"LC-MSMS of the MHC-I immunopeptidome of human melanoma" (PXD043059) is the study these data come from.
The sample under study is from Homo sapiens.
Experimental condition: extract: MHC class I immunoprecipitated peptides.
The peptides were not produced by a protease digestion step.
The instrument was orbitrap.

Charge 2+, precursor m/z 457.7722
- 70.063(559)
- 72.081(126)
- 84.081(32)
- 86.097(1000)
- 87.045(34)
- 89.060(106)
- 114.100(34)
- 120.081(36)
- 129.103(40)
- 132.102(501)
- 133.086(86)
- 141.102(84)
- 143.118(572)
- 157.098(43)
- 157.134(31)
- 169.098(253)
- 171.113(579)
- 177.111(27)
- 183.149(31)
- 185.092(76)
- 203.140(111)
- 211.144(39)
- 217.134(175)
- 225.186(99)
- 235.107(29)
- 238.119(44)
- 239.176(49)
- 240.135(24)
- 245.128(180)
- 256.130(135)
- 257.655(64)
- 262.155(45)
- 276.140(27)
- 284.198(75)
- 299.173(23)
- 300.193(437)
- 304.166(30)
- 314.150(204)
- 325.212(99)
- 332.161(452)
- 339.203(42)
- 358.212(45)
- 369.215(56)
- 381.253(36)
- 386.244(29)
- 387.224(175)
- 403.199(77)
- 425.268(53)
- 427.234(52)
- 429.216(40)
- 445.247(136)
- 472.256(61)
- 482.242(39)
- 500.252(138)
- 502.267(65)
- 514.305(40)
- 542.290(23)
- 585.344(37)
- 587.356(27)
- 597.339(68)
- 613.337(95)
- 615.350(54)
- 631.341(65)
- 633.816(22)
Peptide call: AVLPFSPAL
Chance of being right: 99%
Elemental formula: C45H71N9O11 | Error: +2.8 ppm | Explained intensity: 84% | Bond coverage: 7 of 8 | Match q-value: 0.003 | Protein match: Cell cycle checkpoint control protein RAD9A (RAD9A, Q99638) | Position in protein: 155-163 | Residues whose order the peaks leave open: A1-V2
Interpreted peaks: y1 = 132.102, y2 = 203.140, y3 = 300.193, y4 = 387.224, y6 = 631.341, b2 = 171.113, b3 = 284.198, b4 = 381.253, b6 = 615.350, y4-18 = 369.215, y6-18 = 613.337, b6-18 = 597.339, a2 = 143.118, a6 = 587.356, internal-PA-28 = 141.102, internal-SP-28 = 157.098, internal-PA = 169.098, internal-LP-28 = 183.149, internal-SP = 185.092, internal-LP = 211.144, internal-PF-28 = 217.134, internal-FS = 235.107, internal-SPA-18 = 238.119, internal-PF = 245.128, internal-SPA = 256.130, internal-PFS-18 = 314.150, internal-PFS = 332.161, internal-LPF = 358.212, internal-FSPA = 403.199, internal-PFSP = 429.216, internal-LPFS = 445.247, internal-PFSPA = 500.252, P immonium = 70.063, V immonium = 72.081, L/I immonium = 86.097, F immonium = 120.081